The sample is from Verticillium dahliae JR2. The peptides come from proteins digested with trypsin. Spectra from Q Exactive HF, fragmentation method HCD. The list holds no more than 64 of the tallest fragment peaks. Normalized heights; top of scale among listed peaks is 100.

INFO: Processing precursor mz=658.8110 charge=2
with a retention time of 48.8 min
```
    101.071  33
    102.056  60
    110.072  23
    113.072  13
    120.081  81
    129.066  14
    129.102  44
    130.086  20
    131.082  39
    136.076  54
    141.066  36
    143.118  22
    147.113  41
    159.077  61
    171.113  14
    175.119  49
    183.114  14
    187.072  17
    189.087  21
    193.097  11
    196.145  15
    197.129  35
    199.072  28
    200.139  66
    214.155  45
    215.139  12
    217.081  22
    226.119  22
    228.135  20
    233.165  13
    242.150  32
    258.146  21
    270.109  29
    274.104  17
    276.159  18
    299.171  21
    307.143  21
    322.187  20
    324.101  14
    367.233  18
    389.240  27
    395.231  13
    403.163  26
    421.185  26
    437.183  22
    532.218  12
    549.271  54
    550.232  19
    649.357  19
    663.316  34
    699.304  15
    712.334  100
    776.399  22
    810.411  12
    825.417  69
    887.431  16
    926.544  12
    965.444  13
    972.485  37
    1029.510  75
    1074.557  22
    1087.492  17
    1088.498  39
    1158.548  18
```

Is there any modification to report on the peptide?
Yes, namely carbamidomethylation on C8.

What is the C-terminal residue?
That is lysine (K).

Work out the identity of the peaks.
y(1) 147.113, y(2) 276.159, y(3) 389.240, y(4) 549.271, y(5) 712.334, y(6) 825.417, y(7) 972.485, y(8) 1029.510, y(9) 1158.548, b(2) 159.077, y(1)-H2O 129.102, y(1)-NH3 130.086, y(2)-H2O 258.146, b(2)-H2O 141.066, b(3)-H2O 270.109, a(2) 131.082, int EG 187.072, int SE-CO 189.087, int SE-H2O 199.072, int SE 217.081, int SEG 274.104, int YC[+57.0215] 324.101, int C[+57.0215]LE 403.163, int LYC[+57.0215] 437.183, Imm-E 102.056, Imm-F 120.081, Imm-Y 136.076

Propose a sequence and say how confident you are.
- ASEGFLYC[+57.0215]LEK - 99%

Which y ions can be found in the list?
y1, y2, y3, y4, y5, y6, y7, y8 and y9.